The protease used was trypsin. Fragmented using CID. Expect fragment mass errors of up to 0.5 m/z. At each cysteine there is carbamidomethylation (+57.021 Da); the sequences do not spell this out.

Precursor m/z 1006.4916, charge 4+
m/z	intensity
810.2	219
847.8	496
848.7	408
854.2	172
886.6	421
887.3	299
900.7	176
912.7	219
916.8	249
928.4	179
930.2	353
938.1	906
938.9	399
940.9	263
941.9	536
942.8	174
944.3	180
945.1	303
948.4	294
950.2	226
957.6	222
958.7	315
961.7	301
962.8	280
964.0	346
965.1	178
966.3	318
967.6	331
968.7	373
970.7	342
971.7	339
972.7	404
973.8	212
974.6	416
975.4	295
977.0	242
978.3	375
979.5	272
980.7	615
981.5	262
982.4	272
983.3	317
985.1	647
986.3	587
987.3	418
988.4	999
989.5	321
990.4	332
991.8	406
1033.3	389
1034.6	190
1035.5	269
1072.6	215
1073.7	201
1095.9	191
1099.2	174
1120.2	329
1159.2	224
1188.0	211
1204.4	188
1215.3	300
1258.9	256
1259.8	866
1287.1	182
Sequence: AHFNLDESGVLSLDRVESVFETLVEDSPEEESTLTK picked at isotope +1 (confidence 0.30); or something unlisted (confidence 0.70)
Measured neutral mass: 4021.937 Da (M+1 peak)
Peak identities: 1033.3 (y9), 1120.2 (y10)